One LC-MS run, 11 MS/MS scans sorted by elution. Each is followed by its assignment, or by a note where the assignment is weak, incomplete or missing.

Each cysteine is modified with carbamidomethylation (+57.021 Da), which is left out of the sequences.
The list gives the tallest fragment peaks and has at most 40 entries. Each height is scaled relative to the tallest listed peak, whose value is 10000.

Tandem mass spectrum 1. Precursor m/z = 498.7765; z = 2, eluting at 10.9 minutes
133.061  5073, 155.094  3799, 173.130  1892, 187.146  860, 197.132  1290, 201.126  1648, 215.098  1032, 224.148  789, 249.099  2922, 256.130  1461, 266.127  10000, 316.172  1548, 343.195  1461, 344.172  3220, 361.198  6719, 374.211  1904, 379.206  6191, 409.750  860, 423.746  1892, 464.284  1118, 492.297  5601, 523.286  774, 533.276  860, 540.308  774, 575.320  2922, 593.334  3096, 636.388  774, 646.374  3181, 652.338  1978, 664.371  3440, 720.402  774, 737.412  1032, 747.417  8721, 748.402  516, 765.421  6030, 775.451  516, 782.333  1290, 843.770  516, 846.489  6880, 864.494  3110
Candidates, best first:
1. HQLITATVN	firm
Mods: none | Explained intensity: 72% | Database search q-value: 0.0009 | Peptide ends: one end was not made by the enzyme | Residues whose order the peaks leave open: H1-Q2
Peaks accounted for: [(266.127, "b2"), (747.417, "b7-H2O"), (846.489, "b8-H2O"), (361.198, "b3-H2O"), (379.206, "b3"), (765.421, "b7"), (492.297, "b4"), (133.061, "y1"), (664.371, "b6"), (646.374, "b6-H2O"), (864.494, "b8"), (593.334, "b5"), (249.099, "b2-NH3"), (575.320, "b5-H2O"), (374.211, "b7-H2O++"), (423.746, "b8-H2O++"), (748.402, "b7-NH3")]

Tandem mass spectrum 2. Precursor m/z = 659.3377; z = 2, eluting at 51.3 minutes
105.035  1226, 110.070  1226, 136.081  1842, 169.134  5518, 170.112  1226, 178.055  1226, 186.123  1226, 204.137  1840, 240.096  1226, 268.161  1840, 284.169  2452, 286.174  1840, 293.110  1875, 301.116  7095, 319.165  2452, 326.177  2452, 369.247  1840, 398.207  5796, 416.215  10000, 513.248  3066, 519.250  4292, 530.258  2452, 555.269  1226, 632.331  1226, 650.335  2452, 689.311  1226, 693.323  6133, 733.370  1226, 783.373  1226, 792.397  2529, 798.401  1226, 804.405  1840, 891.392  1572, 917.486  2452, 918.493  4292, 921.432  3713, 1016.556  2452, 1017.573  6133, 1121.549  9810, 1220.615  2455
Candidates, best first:
1. NGEVIATIAEGDK at M+1	firm
Mods: none | Explained intensity: 27% | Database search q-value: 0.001 | Residues whose order the peaks leave open: N1-E3, A9-E10, G11-K13
Peaks accounted for: [(301.116, "b3"), (519.250, "y5"), (918.493, "y9 iso1"), (319.165, "y3"), (650.335, "precursor-NH3++"), (917.486, "y9"), (1016.556, "y10"), (286.174, "internal IAT"), (804.405, "y8"), (632.331, "y6"), (733.370, "y7")]

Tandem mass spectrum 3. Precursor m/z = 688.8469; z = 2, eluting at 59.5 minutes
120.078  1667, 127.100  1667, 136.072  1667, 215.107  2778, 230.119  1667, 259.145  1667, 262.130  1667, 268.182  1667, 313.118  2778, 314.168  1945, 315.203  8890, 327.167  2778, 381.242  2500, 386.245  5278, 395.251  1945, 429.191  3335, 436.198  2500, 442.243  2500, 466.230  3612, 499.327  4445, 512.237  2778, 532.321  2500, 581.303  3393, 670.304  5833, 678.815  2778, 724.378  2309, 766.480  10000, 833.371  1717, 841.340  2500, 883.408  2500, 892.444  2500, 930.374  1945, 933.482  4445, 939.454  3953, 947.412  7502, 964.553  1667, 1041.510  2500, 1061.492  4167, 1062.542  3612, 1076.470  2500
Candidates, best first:
1. VDVES[Phospho]PAVLAPAK at M+1	firm
Mods: phosphorylation on S5 | Explained intensity: 41% | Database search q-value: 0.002 | Source protein: Remorin (DBP, O80837) | Protein's organism: Arabidopsis thaliana | Residues whose order the peaks leave open: V1-D2, P6-V8, P11-K13
Peaks accounted for: [(766.480, "y8"), (315.203, "y3"), (386.245, "y4"), (499.327, "y5"), (933.482, "y9"), (1061.492, "b10"), (1062.542, "y10"), (581.303, "y11++"), (512.237, "b5-H3PO4"), (532.321, "y11-H3PO4++"), (314.168, "b3"), (964.553, "y10-H3PO4")]

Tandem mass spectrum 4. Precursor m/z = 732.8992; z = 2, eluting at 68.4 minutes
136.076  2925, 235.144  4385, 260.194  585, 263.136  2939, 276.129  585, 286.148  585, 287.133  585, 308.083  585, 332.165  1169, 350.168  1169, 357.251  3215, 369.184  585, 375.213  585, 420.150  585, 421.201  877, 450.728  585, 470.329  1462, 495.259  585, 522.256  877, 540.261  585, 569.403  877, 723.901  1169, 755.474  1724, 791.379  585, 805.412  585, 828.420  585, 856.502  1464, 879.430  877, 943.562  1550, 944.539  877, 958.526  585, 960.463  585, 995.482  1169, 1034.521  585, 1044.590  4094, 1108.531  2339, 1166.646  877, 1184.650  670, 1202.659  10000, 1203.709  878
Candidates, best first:
1. YVSATSTGEVLPIK	firm
Mods: none | Explained intensity: 78% | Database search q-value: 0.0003 | Source protein: Photosystem I reaction center subunit VI-1, chloroplastic (PSAH1, Q9SUI7) | Protein's organism: Arabidopsis thaliana | Peptide ends: one end was not made by the enzyme | Residues whose order the peaks leave open: Y1-V2, G8-E9, I13-K14
Peaks accounted for: [(1202.659, "y12"), (235.144, "a2"), (1044.590, "y10"), (357.251, "y3"), (263.136, "b2"), (136.076, "imm(Y)"), (1108.531, "b11"), (755.474, "y7"), (943.562, "y9"), (856.502, "y8"), (470.329, "y4"), (332.165, "b3-H2O"), (350.168, "b3"), (723.901, "precursor-H2O++"), (995.482, "b10"), (421.201, "b4"), (522.256, "b5"), (569.403, "y5"), (1184.650, "y12-H2O"), (260.194, "y2")]

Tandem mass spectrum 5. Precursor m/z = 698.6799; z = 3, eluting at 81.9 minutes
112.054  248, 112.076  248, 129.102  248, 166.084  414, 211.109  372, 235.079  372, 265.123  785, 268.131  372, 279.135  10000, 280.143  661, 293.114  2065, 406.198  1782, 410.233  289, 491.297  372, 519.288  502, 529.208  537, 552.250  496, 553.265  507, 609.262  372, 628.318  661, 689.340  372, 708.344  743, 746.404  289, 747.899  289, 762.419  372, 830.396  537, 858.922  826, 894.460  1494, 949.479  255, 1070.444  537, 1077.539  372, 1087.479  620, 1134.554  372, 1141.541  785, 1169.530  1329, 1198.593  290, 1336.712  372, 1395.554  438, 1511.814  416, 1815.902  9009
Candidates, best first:
1. YELLKPTSEHGVTGM[Oxidation]GVPY	good
Mods: oxidation on M15 | Explained intensity: 66% | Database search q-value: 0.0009 | Peptide ends: one end was not made by the enzyme | Residues whose order the peaks leave open: Y1-E2, K5-H10, V12-M15, P18-Y19
Peaks accounted for: [(279.135, "y2"), (1815.902, "b17"), (293.114, "b2"), (406.198, "b3"), (858.922, "b16++"), (265.123, "a2"), (628.318, "b11++"), (830.396, "b15++"), (519.288, "b4"), (609.262, "internal PTSEHG"), (1336.712, "b12-H2O"), (1198.593, "b10")]

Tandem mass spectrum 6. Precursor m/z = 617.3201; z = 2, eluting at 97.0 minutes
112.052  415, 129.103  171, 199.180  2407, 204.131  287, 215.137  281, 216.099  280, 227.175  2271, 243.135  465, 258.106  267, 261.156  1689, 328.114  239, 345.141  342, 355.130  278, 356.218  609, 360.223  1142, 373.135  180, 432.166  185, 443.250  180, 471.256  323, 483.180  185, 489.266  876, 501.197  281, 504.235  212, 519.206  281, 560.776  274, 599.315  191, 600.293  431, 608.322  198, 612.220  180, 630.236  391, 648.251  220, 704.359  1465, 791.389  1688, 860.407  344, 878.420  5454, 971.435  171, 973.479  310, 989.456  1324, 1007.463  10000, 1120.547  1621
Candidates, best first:
1. LLEICLGQCK	speculative
Peaks accounted for: [(1007.463, "y8"), (878.420, "y7"), (199.180, "a2"), (227.175, "b2"), (1120.547, "y9"), (989.456, "y8-H2O"), (356.218, "b3"), (243.135, "internal LE"), (215.137, "internal LE-CO"), (560.776, "y9++"), (504.235, "y8++"), (129.103, "y1-H2O")]

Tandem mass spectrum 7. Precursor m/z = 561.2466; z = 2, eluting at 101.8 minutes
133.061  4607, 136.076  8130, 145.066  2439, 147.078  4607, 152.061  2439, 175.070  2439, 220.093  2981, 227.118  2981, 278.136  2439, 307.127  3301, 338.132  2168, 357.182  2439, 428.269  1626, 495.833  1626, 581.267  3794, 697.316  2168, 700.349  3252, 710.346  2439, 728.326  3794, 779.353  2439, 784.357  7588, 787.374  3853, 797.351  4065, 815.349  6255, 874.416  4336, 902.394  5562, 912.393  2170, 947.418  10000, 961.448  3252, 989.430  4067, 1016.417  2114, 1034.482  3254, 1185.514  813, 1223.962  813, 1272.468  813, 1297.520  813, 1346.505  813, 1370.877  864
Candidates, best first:
1. SSYSRFSSSGG	firm
Mods: none | Explained intensity: 56% | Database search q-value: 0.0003 | Source protein: Keratin, type I cytoskeletal 9 (KRT9, P35527) | Protein's organism: Homo sapiens | Peptide ends: one end was not made by the enzyme | Residues whose order the peaks leave open: none
Peaks accounted for: [(947.418, "y9"), (136.076, "imm(Y)"), (784.357, "y8"), (902.394, "b8"), (133.061, "y2"), (147.078, "a2"), (989.430, "b9"), (797.351, "b7-H2O"), (581.267, "b5"), (728.326, "b6"), (307.127, "y4"), (220.093, "y3"), (175.070, "b2"), (338.132, "b3"), (697.316, "y7")]

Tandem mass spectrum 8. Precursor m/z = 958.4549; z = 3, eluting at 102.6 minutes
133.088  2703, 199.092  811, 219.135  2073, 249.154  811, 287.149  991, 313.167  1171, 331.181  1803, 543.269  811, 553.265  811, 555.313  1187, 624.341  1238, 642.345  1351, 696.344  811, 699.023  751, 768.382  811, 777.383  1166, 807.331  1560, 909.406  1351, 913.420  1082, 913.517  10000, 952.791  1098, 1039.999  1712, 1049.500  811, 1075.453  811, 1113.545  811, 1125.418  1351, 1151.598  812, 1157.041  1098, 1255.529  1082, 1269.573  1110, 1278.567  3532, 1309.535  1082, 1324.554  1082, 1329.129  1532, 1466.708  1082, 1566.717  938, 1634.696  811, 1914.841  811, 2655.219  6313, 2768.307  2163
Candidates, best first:
1. EKPTVSPPSVEEGETEEASLESNEVLS	good
Mods: none | Explained intensity: 44% | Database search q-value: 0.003 | Peptide ends: one end was not made by the enzyme | Residues whose order the peaks leave open: E1-V5, P7-E11, E12-E14, T15-E17, A18-S22, N23-E24
Peaks accounted for: [(2655.219, "b25"), (1278.567, "b24++"), (2768.307, "b26"), (219.135, "y2"), (1039.999, "b20-H2O++"), (642.345, "b6"), (624.341, "b6-H2O"), (555.313, "b5"), (313.167, "b6-NH3++"), (1269.573, "b24-H2O++"), (952.791, "precursor-NH3+++"), (1157.041, "b22++"), (913.420, "b17++"), (1466.708, "b14"), (1151.598, "b11"), (543.269, "y5-H2O")]

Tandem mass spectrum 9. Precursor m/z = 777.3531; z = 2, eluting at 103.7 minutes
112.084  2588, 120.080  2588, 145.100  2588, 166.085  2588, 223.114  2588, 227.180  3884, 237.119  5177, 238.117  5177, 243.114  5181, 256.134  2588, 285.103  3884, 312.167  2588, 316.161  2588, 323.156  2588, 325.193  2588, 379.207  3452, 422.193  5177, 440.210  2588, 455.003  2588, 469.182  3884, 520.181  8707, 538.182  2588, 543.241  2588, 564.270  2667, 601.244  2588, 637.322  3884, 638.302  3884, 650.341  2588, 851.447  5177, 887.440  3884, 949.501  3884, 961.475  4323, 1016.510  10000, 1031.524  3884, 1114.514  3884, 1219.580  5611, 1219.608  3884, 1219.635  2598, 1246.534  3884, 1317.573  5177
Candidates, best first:
1. S[Phospho]APTTPINQNAAAAF	good
2. SAPTT[Phospho]PINQNAAAAF	speculative
3. SAPT[Phospho]TPINQNAAAAF	speculative
The fragments leave the site open.
Mods: phosphorylation on S1 | Explained intensity: 38% | Peptide ends: one end was not made by the enzyme | Residues whose order the peaks leave open: S1-T5, P6-Q9, N10-A12
Peaks accounted for for the first candidate: [(1016.510, "y10"), (520.181, "b5-H2O"), (237.119, "y2"), (238.117, "b3-H3PO4"), (1317.573, "b13"), (1219.608, "b13-H3PO4"), (1246.534, "b12"), (564.270, "y6"), (120.080, "imm(F)"), (166.085, "y1"), (440.210, "b5-H3PO4"), (538.182, "b5"), (650.341, "b7-H3PO4")]

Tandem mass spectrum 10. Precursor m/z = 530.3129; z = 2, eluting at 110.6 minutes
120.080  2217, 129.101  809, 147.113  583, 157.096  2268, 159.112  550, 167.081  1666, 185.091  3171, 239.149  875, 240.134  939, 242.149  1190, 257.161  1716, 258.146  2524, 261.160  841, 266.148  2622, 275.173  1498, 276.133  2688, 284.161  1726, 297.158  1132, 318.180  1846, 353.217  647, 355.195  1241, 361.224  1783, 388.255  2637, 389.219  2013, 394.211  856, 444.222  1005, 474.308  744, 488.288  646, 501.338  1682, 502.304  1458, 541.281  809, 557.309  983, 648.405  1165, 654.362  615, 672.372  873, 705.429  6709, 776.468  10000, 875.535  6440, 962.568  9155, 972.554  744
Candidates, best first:
1. PSVAGFLLQK	firm
Mods: none | Explained intensity: 89% | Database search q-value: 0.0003 | Residues whose order the peaks leave open: none
Peaks accounted for: [(776.468, "y7"), (962.568, "y9"), (705.429, "y6"), (875.535, "y8"), (185.091, "b2"), (276.133, "internal AGF"), (388.255, "y3"), (266.148, "b3-H2O"), (258.146, "y2-NH3"), (157.096, "a2"), (120.080, "imm(F)"), (389.219, "internal AGFL"), (318.180, "internal GFL"), (284.161, "b3"), (257.161, "y2-H2O"), (501.338, "y4"), (167.081, "b2-H2O"), (275.173, "y2"), (502.304, "internal FLLQ"), (355.195, "b4"), (242.149, "internal LQ"), (648.405, "y5"), (672.372, "b7"), (394.211, "b5-H2O"), (261.160, "internal FL"), (129.101, "y1-H2O"), (541.281, "b6-H2O"), (353.217, "y6++"), (654.362, "b7-H2O"), (147.113, "y1")]

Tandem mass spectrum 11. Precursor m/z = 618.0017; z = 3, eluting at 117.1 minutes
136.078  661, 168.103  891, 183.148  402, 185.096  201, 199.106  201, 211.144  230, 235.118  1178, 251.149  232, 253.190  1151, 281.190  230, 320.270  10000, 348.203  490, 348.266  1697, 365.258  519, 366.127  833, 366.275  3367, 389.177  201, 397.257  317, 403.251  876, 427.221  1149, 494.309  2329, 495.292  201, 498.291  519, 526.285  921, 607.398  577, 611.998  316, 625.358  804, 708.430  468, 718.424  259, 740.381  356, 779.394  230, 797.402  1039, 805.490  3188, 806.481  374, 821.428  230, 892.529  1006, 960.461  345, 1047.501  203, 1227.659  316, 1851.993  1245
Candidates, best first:
1. PLTDVVDGYSPTLPHLK	firm
Mods: none | Explained intensity: 50% | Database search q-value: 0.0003 | Residues whose order the peaks leave open: P1-L2, T3-D4, H15-K17
Peaks accounted for: [(805.490, "y7"), (494.309, "y4"), (1851.993, "precursor"), (235.118, "internal PH"), (427.221, "b4"), (797.402, "b8"), (892.529, "y8"), (526.285, "b5"), (403.251, "y7++"), (625.358, "b6"), (136.078, "imm(Y)"), (607.398, "y5"), (498.291, "a5"), (348.203, "internal LPH"), (708.430, "y6"), (183.148, "a2"), (740.381, "b7"), (960.461, "b9"), (397.257, "y3"), (611.998, "precursor-H2O+++"), (1227.659, "y11"), (251.149, "internal HL"), (211.144, "b2"), (779.394, "b8-H2O"), (821.428, "y15++"), (1047.501, "b10"), (199.106, "internal PT")]

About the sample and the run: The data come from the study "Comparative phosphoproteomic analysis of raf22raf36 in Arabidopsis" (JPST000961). Species of origin: Arabidopsis thaliana. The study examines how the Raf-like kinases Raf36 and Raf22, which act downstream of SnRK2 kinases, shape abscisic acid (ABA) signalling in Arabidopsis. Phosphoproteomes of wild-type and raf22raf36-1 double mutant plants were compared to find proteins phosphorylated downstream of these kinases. Protease: trypsin. Instrument = TripleTOF 5600.